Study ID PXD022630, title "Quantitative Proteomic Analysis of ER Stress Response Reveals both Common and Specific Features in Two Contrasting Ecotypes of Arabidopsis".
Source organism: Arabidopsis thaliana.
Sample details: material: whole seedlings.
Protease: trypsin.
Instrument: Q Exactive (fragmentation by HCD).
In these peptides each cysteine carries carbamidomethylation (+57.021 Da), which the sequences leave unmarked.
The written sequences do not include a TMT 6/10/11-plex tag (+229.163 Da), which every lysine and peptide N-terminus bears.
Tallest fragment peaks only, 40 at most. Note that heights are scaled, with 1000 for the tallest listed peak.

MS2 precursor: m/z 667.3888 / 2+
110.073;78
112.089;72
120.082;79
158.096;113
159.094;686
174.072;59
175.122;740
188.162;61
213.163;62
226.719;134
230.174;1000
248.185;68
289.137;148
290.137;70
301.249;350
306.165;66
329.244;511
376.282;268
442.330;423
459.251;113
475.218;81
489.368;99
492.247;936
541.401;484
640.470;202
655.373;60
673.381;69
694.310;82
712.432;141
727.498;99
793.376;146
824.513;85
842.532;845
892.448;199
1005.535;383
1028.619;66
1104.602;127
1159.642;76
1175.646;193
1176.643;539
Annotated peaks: 175.122 y1, 306.165 y2, 492.247 y3, 694.310 y5, 793.376 y6, 892.448 y7, 1005.535 y8, 329.244 b1, 442.330 b2, 541.401 b3, 640.470 b4, 727.498 b5, 842.532 b6, 1028.619 b7, 158.096 y1-NH3, 289.137 y2-NH3, 475.218 y3-NH3, 301.249 a1, 213.163 LV internal, 112.089 imm. R-NH3, 159.094 imm. W, 230.174 intact tag
Ranking:
#1 VLVVSDWMR, 99%
Mods: only the fixed ones
Monoisotopic mass: 1332.7427 Da
Intensity explained: 77%
Bonds covered: 8 of 8
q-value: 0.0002
Measured neutral mass: 1332.763 Da
Order not fixed by the main ion series: none